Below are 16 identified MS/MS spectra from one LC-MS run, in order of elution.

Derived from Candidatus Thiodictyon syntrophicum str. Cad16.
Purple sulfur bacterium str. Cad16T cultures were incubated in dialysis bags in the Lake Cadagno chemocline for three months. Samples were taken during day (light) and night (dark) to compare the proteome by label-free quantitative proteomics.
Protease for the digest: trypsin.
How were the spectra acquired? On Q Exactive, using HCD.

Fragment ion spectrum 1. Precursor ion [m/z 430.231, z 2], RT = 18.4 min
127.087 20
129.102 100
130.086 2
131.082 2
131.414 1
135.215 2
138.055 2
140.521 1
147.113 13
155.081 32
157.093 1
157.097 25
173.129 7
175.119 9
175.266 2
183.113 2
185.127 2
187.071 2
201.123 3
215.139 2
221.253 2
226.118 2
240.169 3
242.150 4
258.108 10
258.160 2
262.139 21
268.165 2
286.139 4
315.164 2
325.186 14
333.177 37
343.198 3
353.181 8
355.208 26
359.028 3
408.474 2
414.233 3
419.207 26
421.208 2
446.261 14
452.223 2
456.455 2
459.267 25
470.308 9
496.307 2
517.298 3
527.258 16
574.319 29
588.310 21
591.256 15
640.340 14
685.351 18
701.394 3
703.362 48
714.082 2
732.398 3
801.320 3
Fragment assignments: 147.11: y1, 262.14: y2, 333.18: y3, 446.26: y4, 517.30: y5, 574.32: y6, 703.36: y7, 157.10: b2, 286.14: b3, 130.09: y1-NH3, 315.16: y3-H2O, 685.35: y7-H2O, 129.10: a2, 185.13: internal-AI, 187.07: internal-EG, 242.15: internal-GAI, 258.11: internal-EGA
Match: GVEGAIADK
Estimated confidence: almost certain, 99%
Lower-ranked matches: -
Calculated monoisotopic mass: 858.4447 Da
Bonds covered: 7 of 8
Precursor neutral mass: 858.447 Da
Order not shown by the fragments: G1-V2
Another precursor seems to contribute: GPLGDPM[Oxidation]R (2+), giving 155.08: b2, 175.12: y1, 268.17: b3, 325.19: b4, 419.21: y3, 591.26: y5

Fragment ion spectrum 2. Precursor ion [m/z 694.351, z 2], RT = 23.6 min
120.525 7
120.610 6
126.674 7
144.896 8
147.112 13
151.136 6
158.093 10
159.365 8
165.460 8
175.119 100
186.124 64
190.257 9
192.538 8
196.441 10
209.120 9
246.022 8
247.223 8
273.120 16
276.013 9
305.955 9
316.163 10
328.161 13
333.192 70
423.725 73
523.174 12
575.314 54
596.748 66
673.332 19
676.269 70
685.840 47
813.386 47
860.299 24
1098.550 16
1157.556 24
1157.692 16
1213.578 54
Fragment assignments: 175.12: y1, 575.31: y5, 423.73: y7++, 328.16: b3, 813.39: b7, 1098.55: b10, 1213.58: b11, 158.09: y1-NH3, 273.12: y2-NH3, 1157.56: y10-NH3, 186.12: a2, 685.84: prec-NH3++
Match: NVNVDRDVSVDR
Estimated confidence: highly likely, 90%
Lower-ranked matches: -
Calculated monoisotopic mass: 1386.6852 Da
Bonds covered: 5 of 11
Precursor neutral mass: 1386.687 Da
Order not shown by the fragments: N1-N3, V4-D5, R6-D7, V8-V10

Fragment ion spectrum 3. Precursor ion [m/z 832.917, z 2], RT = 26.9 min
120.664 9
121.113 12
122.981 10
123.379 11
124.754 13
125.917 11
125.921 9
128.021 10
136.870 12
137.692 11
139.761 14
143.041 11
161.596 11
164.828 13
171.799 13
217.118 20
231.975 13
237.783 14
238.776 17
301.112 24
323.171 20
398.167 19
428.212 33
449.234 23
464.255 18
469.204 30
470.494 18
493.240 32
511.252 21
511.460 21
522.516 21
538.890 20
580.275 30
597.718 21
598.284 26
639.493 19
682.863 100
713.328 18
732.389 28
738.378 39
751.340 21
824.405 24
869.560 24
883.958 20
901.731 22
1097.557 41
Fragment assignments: 449.23: y4, 732.39: y7, 1097.56: y10, 682.86: y13++, 301.11: b3, 398.17: b4, 469.20: b5, 217.12: y2-NH3, 738.38: y14-NH3++, 824.41: prec-NH3++
Match: GDQPAVIHDSPVTNSK
Estimated confidence: highly likely, 90%
Lower-ranked matches: -
Calculated monoisotopic mass: 1663.8166 Da
Bonds covered: 6 of 15
Precursor neutral mass: 1663.819 Da
Order not shown by the fragments: G1-Q3, I7-D9, S10-V12, T13-K16

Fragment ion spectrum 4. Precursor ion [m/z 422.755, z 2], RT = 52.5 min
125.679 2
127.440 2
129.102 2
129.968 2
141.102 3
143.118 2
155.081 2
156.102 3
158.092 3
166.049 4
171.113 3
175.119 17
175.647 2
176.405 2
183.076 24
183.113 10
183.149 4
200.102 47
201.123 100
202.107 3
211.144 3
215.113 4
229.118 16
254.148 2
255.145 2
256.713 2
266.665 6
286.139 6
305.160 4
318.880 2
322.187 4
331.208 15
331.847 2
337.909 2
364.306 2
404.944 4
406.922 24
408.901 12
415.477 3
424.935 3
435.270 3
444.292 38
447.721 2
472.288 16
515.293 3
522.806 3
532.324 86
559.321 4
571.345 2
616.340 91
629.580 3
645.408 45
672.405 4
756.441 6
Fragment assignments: 175.12: y1, 322.19: y2, 435.27: y3, 532.32: y4, 266.67: y4++, 645.41: y5, 200.10: b2, 158.09: y1-NH3, 305.16: y2-NH3, 515.29: y4-NH3, 756.44: y6-NH3, 183.08: b2-NH3
Match: AQLPIFR
Estimated confidence: almost certain, 99%
Lower-ranked matches: -
Calculated monoisotopic mass: 843.4967 Da
Bonds covered: 5 of 6
Precursor neutral mass: 843.495 Da
Order not shown by the fragments: A1-Q2
Another precursor seems to contribute: DLGDIVGR (2+), giving 229.12: b2, 286.14: b3, 331.21: y3, 444.29: y4, 559.32: y5, 616.34: y6

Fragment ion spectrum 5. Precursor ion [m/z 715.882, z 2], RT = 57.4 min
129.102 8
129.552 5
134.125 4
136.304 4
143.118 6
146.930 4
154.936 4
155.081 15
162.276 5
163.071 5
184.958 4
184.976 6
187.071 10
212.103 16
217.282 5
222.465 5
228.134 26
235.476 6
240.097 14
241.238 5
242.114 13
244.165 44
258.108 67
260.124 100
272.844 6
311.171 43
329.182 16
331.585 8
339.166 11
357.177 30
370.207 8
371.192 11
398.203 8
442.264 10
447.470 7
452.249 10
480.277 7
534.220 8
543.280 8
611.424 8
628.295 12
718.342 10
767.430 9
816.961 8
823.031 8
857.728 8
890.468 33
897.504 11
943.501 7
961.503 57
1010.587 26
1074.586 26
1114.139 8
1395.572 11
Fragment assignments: 244.17: y2, 890.47: y8, 961.50: y9, 1074.59: y10, 187.07: b2, 258.11: b3, 357.18: b4, 129.10: y1-H2O, 897.50: y9-CH4SO, 1010.59: y10-CH4SO, 240.10: b3-H2O, 339.17: b4-H2O, 452.25: b5-H2O, 329.18: a4, 228.13: internal-GAV
Match: EGAVLATDVM[Oxidation]AIPK
Estimated confidence: highly likely, 90%
Lower-ranked matches: -
Calculated monoisotopic mass: 1429.7487 Da
Bonds covered: 6 of 13
Precursor neutral mass: 1429.749 Da
Order not shown by the fragments: E1-G2, T7-I12, P13-K14

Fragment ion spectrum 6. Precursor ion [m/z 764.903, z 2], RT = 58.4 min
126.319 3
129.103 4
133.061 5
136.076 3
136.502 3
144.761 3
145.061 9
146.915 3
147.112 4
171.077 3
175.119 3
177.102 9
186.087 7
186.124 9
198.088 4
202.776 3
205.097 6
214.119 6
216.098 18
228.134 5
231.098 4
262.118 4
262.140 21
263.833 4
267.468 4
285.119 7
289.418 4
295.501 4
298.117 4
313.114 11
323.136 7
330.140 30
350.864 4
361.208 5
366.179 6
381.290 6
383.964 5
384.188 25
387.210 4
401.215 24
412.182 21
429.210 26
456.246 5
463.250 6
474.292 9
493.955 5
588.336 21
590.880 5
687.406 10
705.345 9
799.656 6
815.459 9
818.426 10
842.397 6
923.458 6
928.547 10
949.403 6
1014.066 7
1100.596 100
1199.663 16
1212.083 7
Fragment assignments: 147.11: y1, 262.14: y2, 361.21: y3, 474.29: y4, 588.34: y5, 687.41: y6, 815.46: y7, 928.55: y8, 1100.60: y10, 1199.66: y11, 145.06: b2, 216.10: b3, 330.14: b4, 429.21: b5, 842.40: b9, 129.10: y1-H2O, 198.09: b3-H2O, 313.11: b4-NH3, 412.18: b5-NH3, 923.46: b10-H2O, 401.22: a5, 186.09: internal-AN, 186.12: internal-NV-CO, 214.12: internal-NV, 228.13: internal-QV, 456.25: internal-DIQV
Match: SGANVGDIQVNLVDK
Estimated confidence: almost certain, 99%
Lower-ranked matches: -
Calculated monoisotopic mass: 1527.7893 Da
Bonds covered: 12 of 14
Precursor neutral mass: 1527.791 Da
Order not shown by the fragments: S1-G2, G6-D7

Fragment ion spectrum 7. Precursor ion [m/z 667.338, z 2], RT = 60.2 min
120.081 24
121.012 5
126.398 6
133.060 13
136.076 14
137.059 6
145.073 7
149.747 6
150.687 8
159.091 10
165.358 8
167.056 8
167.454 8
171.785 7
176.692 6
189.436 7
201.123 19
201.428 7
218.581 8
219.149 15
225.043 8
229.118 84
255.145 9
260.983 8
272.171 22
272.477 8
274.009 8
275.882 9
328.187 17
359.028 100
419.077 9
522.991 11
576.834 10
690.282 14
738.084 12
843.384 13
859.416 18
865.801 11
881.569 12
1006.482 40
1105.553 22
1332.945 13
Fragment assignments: 272.17: y2, 859.42: y7, 1006.48: y8, 1105.55: y9, 229.12: b2, 328.19: b3, 255.15: y2-NH3, 201.12: a2, 120.08: Imm-F
Match: VEVFETLDEPR
Estimated confidence: highly likely, 90%
Lower-ranked matches: -
Calculated monoisotopic mass: 1332.6561 Da
Bonds covered: 4 of 10
Precursor neutral mass: 1332.661 Da
Order not shown by the fragments: V1-E2, E5-E9, P10-R11

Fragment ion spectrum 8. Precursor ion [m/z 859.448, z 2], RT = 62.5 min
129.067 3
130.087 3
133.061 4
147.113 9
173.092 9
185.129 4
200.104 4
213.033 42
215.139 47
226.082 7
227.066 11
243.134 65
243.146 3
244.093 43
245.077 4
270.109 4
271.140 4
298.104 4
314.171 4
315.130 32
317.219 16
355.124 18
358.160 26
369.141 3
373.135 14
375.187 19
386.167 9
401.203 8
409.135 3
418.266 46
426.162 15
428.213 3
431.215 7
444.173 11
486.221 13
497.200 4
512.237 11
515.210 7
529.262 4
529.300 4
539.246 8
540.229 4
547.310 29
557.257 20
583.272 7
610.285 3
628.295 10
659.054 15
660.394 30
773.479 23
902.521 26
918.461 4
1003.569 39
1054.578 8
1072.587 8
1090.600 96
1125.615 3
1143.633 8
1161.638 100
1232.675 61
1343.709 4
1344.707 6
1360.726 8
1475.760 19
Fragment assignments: 147.11: y1, 317.22: y3, 418.27: y4, 547.31: y5, 660.39: y6, 773.48: y7, 902.52: y8, 1003.57: y9, 1090.60: y10, 1161.64: y11, 1232.68: y12, 1360.73: y13, 1475.76: y14, 243.13: b2, 358.16: b3, 486.22: b4, 557.26: b5, 628.30: b6, 130.09: y1-NH3, 529.30: y5-H2O, 1072.59: y10-H2O, 1143.63: y11-H2O, 1343.71: y13-NH3, 539.25: b5-H2O, 540.23: b5-NH3, 610.29: b6-H2O, 215.14: a2, 529.26: a5, 200.10: internal-QA, 227.07: internal-ED-H2O, 244.09: internal-DQ, 245.08: internal-ED, 271.14: internal-QAA, 315.13: internal-DQA, 355.12: internal-EDQ-H2O, 373.14: internal-EDQ, 386.17: internal-DQAA, 401.20: internal-LETG, 431.22: internal-STEI, 444.17: internal-EDQA
Match: LEDQAASTEILETGIK
Estimated confidence: almost certain, 99%
Lower-ranked matches: -
Calculated monoisotopic mass: 1716.8782 Da
Bonds covered: 13 of 15
Precursor neutral mass: 1716.881 Da
Order not shown by the fragments: L1-E2, G14-I15

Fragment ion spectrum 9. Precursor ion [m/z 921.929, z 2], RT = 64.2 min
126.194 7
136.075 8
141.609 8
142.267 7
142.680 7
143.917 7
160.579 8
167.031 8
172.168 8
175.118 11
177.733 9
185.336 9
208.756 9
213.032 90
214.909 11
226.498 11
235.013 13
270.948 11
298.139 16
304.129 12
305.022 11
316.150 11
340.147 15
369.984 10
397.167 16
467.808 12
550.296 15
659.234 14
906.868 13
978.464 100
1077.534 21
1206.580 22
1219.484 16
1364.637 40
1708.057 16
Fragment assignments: 175.12: y1, 550.30: y4, 978.46: y8, 1077.53: y9, 1206.58: y10, 1364.64: y12, 316.15: b3, 298.14: b3-H2O, 136.08: Imm-Y
Match: LSDYGTEVGQNEDLFR
Estimated confidence: highly likely, 90%
Lower-ranked matches: -
Calculated monoisotopic mass: 1841.8432 Da
Bonds covered: 7 of 15
Precursor neutral mass: 1841.843 Da
Order not shown by the fragments: L1-D3, G5-T6, G9-E12, D13-F15

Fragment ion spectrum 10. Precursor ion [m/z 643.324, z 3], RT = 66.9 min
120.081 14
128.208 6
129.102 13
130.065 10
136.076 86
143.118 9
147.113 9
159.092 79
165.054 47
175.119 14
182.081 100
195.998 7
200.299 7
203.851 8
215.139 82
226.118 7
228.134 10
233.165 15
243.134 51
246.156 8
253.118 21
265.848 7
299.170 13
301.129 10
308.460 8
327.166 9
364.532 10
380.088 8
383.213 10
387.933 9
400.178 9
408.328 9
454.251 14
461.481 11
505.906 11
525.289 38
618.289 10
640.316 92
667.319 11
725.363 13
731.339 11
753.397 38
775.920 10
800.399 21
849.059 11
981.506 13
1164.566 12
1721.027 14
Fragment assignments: 175.12: y1, 246.16: y2, 383.21: y3, 454.25: y4, 525.29: y5, 640.32: y6, 753.40: y7, 981.51: y9, 243.13: b2, 215.14: a2, 226.12: internal-PGA, 327.17: internal-PGAT, 618.29: internal-PGATYQ, 136.08: Imm-Y
Match: LESPGATYQDLIDAAHAR
Estimated confidence: almost certain, 99%
Lower-ranked matches: -
Calculated monoisotopic mass: 1926.9436 Da
Bonds covered: 9 of 17
Precursor neutral mass: 1926.950 Da
Order not shown by the fragments: L1-E2, S3-Q9, D10-L11

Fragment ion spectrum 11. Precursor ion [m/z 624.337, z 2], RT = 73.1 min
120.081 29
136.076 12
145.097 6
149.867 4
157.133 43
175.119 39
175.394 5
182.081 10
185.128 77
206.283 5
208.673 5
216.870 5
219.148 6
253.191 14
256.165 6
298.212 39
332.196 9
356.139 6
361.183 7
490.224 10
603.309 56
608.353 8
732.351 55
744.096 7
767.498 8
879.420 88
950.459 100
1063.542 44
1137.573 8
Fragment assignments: 175.12: y1, 361.18: y3, 490.22: y4, 603.31: y5, 732.35: y6, 879.42: y7, 950.46: y8, 1063.54: y9, 185.13: b2, 298.21: b3, 157.13: a2, 256.17: internal-AIA, 332.20: internal-IAF, 120.08: Imm-F
Match: LAIAFELEADR
Estimated confidence: almost certain, 99%
Lower-ranked matches: -
Calculated monoisotopic mass: 1246.6558 Da
Bonds covered: 8 of 10
Precursor neutral mass: 1246.659 Da
Order not shown by the fragments: L1-A2, A9-D10

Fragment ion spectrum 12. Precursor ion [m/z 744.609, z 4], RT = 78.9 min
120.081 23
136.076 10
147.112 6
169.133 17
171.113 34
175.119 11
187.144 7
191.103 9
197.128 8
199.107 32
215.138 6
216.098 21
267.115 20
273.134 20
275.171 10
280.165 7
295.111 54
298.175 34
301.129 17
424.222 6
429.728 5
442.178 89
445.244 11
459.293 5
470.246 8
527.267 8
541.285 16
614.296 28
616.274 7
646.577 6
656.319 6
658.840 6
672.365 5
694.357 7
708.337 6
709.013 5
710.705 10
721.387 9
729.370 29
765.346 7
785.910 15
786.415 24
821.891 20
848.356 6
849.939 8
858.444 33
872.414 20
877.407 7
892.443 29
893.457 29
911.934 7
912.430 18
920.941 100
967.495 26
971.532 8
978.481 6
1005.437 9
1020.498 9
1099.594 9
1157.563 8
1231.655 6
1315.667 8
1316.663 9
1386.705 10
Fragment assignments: 175.12: y1, 470.25: y4, 541.29: y5, 892.44: y8, 1020.50: y9, 1157.56: y10, 765.35: y13++, 821.89: y14++, 872.41: y15++, 920.94: y16++, 614.30: y16+++, 301.13: b2, 616.27: b5, 191.10: y3-H2O++, 911.93: y16-H2O++, 912.43: y16-NH3++, 848.36: b7-H2O, 1005.44: b9-NH3, 273.13: a2, 120.08: Imm-F, 136.08: Imm-Y
Match: NWSEVYSVGIPTIDEQHQGFFAASHR
Estimated confidence: highly likely, 90%
Lower-ranked matches: -
Calculated monoisotopic mass: 2974.3998 Da
Bonds covered: 12 of 25
Precursor neutral mass: 2974.407 Da
Order not shown by the fragments: N1-W2, S3-V5, Y6-I10, D14-Q16, G19-F21, A23-H25
Another precursor seems to contribute: TPVFSQIAASEQIHFDALGAK (3+), giving 147.11: y1, 199.11: b2, 275.17: y3, 298.18: b3, 445.24: b4, 459.29: y5, 721.39: y7, 858.44: y8, 971.53: y9, 1099.59: y10, 1315.67: y12, 1386.71: y13

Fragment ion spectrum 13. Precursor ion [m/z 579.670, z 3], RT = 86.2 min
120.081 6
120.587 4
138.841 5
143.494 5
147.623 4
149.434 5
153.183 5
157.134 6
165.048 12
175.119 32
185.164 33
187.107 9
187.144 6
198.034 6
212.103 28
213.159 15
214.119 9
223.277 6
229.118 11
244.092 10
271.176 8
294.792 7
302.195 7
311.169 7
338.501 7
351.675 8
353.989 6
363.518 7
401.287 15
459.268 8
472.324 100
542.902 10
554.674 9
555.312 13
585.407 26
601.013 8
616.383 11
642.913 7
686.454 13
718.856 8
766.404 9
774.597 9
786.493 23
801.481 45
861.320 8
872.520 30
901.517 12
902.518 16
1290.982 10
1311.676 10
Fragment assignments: 175.12: y1, 401.29: y3, 472.32: y4, 585.41: y5, 686.45: y6, 801.48: y7, 872.52: y8, 213.16: b2, 555.31: b5, 766.40: b7, 271.18: y2-NH3, 185.16: a2, 212.10: internal-PN, 214.12: internal-VN, 244.09: internal-NE, 311.17: internal-PNV
Match: VLVNEPNVADTIAILR
Estimated confidence: almost certain, 99%
Lower-ranked matches: -
Calculated monoisotopic mass: 1735.9832 Da
Bonds covered: 10 of 15
Precursor neutral mass: 1735.988 Da
Order not shown by the fragments: V1-L2, V3-E5, P6-N7

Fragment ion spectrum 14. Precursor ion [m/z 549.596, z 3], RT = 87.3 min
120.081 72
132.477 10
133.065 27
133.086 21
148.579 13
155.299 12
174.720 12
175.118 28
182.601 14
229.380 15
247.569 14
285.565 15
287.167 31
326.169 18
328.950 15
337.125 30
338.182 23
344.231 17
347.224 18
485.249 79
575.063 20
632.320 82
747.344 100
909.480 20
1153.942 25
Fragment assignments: 175.12: y1, 338.18: y2, 485.25: y3, 632.32: y4, 747.34: y5, 326.17: b3-H2O, 120.08: Imm-F
Match: ETLAEQDLDFFYR
Estimated confidence: highly likely, 90%
Lower-ranked matches: -
Calculated monoisotopic mass: 1645.7624 Da
Bonds covered: 5 of 12
Precursor neutral mass: 1645.766 Da
Order not shown by the fragments: E1-L8

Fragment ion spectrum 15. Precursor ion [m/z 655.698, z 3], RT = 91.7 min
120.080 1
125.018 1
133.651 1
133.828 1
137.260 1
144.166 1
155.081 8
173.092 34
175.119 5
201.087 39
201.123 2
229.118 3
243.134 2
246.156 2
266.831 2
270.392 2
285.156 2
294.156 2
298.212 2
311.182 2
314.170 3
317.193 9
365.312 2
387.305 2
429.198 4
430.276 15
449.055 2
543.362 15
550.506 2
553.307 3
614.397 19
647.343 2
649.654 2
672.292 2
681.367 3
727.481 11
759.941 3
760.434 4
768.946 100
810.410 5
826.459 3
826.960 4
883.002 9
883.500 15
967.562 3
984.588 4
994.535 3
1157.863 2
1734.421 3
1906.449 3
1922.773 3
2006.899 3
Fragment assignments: 175.12: y1, 246.16: y2, 317.19: y3, 430.28: y4, 543.36: y5, 614.40: y6, 727.48: y7, 984.59: y9, 768.95: y14++, 826.46: y15++, 883.00: y16++, 201.09: b2, 314.17: b3, 429.20: b4, 967.56: y9-NH3, 759.94: y14-H2O++, 760.43: y14-NH3++, 173.09: a2, 155.08: internal-PG, 201.12: internal-LD-CO, 229.12: internal-LD, 243.13: internal-EL, 298.21: internal-LAL, 311.18: internal-PGR, 553.31: internal-PGRLE, 681.37: internal-PGRLEQ, 826.96: y15++ iso1, 883.50: y16++ iso1
Match: AELDPGRLEQELALLAAR
Estimated confidence: almost certain, 99%
Lower-ranked matches: -
Calculated monoisotopic mass: 1964.0691 Da
Bonds covered: 11 of 17
Precursor neutral mass: 1964.072 Da
Order not shown by the fragments: A1-E2, P5-E9, Q10-E11

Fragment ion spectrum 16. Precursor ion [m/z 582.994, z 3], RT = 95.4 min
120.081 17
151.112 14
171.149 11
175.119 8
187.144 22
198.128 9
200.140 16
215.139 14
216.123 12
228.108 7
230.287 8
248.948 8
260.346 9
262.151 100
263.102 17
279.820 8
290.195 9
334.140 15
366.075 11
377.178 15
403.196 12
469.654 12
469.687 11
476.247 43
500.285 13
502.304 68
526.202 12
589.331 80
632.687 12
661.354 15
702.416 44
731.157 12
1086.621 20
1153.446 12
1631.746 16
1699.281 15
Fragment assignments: 175.12: y1, 262.15: y2, 377.18: y3, 476.25: y4, 589.33: y5, 702.42: y6, 1086.62: y10, 215.14: b2, 661.35: b6, 187.14: a2, 263.10: internal-FD, 334.14: internal-FDA, 120.08: Imm-F
Match: TLFDAIPSSILLVDSR
Estimated confidence: almost certain, 99%
Lower-ranked matches: -
Calculated monoisotopic mass: 1745.9564 Da
Bonds covered: 8 of 15
Precursor neutral mass: 1745.960 Da
Order not shown by the fragments: T1-L2, F3-I6, P7-I10